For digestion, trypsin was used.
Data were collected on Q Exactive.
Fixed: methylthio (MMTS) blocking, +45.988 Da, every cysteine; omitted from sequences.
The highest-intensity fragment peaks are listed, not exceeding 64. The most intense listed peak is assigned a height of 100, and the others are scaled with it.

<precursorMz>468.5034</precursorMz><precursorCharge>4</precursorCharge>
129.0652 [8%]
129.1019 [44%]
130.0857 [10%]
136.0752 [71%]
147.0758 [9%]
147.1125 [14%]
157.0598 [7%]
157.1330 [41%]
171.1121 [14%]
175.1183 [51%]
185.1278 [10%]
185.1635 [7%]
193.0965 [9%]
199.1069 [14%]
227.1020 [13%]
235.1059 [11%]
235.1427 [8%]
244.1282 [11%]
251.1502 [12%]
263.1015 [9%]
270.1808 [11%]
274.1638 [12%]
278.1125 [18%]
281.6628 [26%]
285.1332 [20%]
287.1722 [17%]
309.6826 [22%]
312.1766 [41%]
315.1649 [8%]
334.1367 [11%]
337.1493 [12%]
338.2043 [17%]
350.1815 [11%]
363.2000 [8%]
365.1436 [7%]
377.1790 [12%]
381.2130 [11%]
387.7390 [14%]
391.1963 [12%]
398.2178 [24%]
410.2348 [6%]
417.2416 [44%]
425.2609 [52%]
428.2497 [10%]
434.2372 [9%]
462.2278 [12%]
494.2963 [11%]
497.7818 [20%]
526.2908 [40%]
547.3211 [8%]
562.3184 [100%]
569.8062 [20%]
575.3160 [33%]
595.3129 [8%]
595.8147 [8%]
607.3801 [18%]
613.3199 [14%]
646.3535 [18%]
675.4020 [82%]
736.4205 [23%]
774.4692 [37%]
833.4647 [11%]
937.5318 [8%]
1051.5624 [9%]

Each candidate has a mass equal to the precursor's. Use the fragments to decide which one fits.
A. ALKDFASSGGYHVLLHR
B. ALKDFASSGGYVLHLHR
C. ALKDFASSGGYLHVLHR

Best fit: B
Matched b and y ions per candidate: 15 for A, 18 for B and 15 for C.

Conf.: almost certain, 99%
Fragment annotation: 562.3184 y4, 675.4020 y5, 136.0752 imm(Y), 425.2609 y3, 175.1183 y1, 157.1330 a2, 312.1766 y2, 526.2908 y9^2+, 774.4692 y6, 575.3160 b5, 281.6628 y4^2+, 497.7818 y8^2+, 569.8062 y10^2+, 646.3535 b6, 278.1125 internal GGY, 338.2043 y5^2+, 387.7390 y6^2+, 613.3199 y11^2+, 251.1502 internal LH, 377.1790 internal GGYV, 391.1963 internal KDF, 334.1367 internal DFA, 244.1282 internal KD, 235.1059 internal DF-28, 185.1278 b2, 428.2497 b4, 263.1015 internal DF, 547.3211 a5, 315.1649 b6-17^2+, 937.5318 y7, 365.1436 internal SGGY, 410.2348 b4-18